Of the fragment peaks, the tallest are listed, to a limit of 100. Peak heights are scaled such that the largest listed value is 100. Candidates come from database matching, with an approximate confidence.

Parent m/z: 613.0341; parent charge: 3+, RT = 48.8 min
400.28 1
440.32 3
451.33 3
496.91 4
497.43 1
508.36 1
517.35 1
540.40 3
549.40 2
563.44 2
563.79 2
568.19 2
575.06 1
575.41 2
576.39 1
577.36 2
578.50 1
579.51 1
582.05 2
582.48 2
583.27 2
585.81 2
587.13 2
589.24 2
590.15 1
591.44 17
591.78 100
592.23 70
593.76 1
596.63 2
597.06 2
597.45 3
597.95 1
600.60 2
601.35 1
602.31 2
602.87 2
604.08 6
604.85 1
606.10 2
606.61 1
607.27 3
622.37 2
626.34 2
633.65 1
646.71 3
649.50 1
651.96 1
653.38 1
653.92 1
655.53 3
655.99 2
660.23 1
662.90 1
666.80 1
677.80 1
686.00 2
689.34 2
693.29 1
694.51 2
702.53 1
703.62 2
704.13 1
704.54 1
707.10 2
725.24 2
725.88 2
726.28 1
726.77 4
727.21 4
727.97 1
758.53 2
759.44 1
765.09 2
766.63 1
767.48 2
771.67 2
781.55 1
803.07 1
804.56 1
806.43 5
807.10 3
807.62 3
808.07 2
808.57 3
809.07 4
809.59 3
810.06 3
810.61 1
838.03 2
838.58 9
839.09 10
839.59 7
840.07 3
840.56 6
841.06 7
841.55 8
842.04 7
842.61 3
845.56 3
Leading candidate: (+304.21)-K(+304.21)AALSM(+15.99)C(+57.02)K(+304.21), 90%
Modifications: a TMTpro tag on the N-terminus, a TMTpro tag on K1, oxidation on M6, carbamidomethylation on C7 and a TMTpro tag on K8 | Molecular formula: C61[13C]21H144N14[15N]6O21S2 | Mass error: +1.2 ppm | Share of listed intensity explained: 2% | Neutral mass: 1836.080 Da | Order taken from the database: K1-A2, A3-L4, S5-C7
Peak annotations: {"451.33": "y(1)", "845.56": "y(4)", "808.57": "b(2)"}

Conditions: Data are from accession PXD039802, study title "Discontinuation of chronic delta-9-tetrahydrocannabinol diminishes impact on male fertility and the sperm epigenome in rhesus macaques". Biological source: Macaca mulatta. Proteins were cut into peptides with trypsin. The spectra were recorded on Orbitrap Fusion. The fragment scans are low resolution (about ±0.5 m/z).